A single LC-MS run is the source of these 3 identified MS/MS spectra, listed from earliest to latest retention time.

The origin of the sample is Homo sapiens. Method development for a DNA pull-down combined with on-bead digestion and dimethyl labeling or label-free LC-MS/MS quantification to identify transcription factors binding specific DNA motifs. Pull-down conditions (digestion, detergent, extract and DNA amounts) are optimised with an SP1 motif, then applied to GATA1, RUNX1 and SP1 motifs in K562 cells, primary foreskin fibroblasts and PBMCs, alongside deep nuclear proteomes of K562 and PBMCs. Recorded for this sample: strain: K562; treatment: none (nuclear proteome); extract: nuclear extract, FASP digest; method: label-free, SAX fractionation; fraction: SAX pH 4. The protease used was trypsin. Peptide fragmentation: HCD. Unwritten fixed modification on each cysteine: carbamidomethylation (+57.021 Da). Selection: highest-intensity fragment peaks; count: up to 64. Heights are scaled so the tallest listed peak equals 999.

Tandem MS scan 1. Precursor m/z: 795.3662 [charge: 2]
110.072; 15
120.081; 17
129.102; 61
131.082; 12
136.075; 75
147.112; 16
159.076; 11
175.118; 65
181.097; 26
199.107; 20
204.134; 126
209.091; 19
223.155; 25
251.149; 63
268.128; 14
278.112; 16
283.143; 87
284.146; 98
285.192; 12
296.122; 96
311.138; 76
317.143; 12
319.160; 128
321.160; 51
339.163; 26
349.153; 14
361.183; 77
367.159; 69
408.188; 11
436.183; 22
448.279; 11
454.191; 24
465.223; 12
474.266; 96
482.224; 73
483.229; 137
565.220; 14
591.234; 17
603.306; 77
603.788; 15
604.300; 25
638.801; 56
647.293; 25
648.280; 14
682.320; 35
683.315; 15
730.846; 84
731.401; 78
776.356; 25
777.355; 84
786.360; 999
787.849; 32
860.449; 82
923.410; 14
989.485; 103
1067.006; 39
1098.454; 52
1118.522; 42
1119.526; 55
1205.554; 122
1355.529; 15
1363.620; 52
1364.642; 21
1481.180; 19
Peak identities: 131.082: int SA-CO, 159.076: int SA, 175.118: y1, 199.107: a2, 209.091: b2-H2O, 296.122: b3-H2O, 361.183: y3, 367.159: b4-H2O, 454.191: b5-H2O, 474.266: y4, 603.306: y5, 638.801: y11++, 682.320: y12++, 730.846: y13++, 731.401: y6, 786.360: precursor-H2O++, 860.449: y7, 989.485: y8, 1098.454: b10-H2O, 1118.522: y9, 1119.526: y9 isotope, 1205.554: y10, 1363.620: y12
Proposed peptides:
1. EPSASEEEKELGER | 99%
Precursor mass error: -2.4 ppm
Matched intensity: 59%

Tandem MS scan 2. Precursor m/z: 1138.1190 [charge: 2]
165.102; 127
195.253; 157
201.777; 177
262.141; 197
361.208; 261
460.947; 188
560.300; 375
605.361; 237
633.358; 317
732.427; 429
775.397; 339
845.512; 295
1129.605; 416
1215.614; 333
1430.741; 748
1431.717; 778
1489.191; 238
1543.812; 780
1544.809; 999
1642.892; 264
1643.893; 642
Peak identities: 262.141: y2, 361.208: y3, 560.300: y5, 633.358: b5, 732.427: b6, 775.397: y7, 845.512: b7, 1129.605: precursor-NH3++, 1215.614: y11, 1430.741: y13, 1543.812: y14, 1544.809: y14 isotope, 1642.892: y15
Proposed peptides:
1. KYLEVVLNTLQQASQAQVDK | 90%
Precursor mass error: +0.7 ppm
Matched intensity: 69%

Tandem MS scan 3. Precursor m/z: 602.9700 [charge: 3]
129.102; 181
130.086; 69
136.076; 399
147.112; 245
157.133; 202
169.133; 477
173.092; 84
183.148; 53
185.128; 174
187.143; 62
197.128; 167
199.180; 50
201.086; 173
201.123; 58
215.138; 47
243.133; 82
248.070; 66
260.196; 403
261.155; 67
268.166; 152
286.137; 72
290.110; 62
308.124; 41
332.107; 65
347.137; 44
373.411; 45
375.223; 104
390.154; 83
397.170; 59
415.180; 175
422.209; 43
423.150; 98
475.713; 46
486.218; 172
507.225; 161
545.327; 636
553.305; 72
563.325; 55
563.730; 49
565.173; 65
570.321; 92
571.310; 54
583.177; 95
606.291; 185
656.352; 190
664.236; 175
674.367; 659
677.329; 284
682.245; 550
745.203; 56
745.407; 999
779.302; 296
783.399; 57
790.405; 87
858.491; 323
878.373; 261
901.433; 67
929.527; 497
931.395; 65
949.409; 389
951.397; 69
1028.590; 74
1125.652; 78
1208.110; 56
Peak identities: 129.102: y1-H2O, 130.086: y1-NH3, 136.076: imm. Y, 147.112: y1, 157.133: int AL-CO, 169.133: int VP-CO, 173.092: int AE-CO, 185.128: int AL, 197.128: int VP, 201.086: int AE, 248.070: int SC, 260.196: y2, 268.166: int PVA, 286.137: int GLD, 308.124: a3, 347.137: int SCV, 375.223: y3, 415.180: int EGLD, 423.150: b4, 545.327: y5, 563.325: y11++, 565.173: b5-H2O, 583.177: b5, 656.352: y6-H2O, 664.236: b6-H2O, 674.367: y6, 682.245: b6, 745.407: y7, 779.302: b7, 858.491: y8, 878.373: b8, 929.527: y9, 931.395: b9-H2O, 949.409: b9, 1028.590: y10, 1125.652: y11
Proposed peptides:
1. N(+0.98)GYSCVPVALAEGLDIK | 99%
Precursor mass error: +0.7 ppm
Matched intensity: 79%